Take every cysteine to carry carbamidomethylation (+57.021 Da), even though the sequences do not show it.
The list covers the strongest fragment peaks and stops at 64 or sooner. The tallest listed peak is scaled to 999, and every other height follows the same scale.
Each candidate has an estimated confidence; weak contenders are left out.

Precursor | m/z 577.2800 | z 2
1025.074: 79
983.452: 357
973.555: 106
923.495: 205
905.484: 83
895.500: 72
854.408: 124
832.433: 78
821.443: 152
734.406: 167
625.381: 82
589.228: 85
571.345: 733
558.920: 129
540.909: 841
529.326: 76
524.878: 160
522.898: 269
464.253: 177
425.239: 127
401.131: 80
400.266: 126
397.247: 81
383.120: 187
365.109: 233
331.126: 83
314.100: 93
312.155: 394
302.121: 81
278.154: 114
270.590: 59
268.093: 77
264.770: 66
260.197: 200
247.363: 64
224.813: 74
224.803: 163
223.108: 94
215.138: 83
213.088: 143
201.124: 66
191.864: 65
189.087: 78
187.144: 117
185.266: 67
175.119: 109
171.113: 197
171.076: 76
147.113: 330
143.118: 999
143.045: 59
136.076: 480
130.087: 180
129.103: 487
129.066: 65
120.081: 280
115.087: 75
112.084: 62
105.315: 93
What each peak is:
y1	147.113
y2	278.154
y4	464.253
y7	854.408
y8	983.452
b2	171.113
y1-H2O	129.103
y1-NH3	130.087
a2	143.118
imm F	120.081
Top candidate: AVEDFQSVMK (almost certain)
Theoretical neutral mass: 1152.5485 Da | Precursor error: -2.7 ppm | Share of listed intensity explained: 31% | Backbone bonds with an ion: 5 of 9 | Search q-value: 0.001 | Precursor neutral mass: 1152.545 Da | Order not fixed by the main ion series: A1-V2, D4-Q6, S7-V8

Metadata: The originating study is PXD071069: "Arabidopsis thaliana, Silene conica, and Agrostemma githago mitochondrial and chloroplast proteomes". The sample: organism: Arabidopsis thaliana; strain: Col-0; material: purified chloroplasts from rosette leaves; time: about 9 weeks after sowing; medium: potting mix, short day (10 h light); extract: PreOmics iST lysis, S-trap tryptic digest. The digesting enzyme was trypsin. The peptide ions were fragmented by HCD; the mass spectrometer was Q Exactive HF.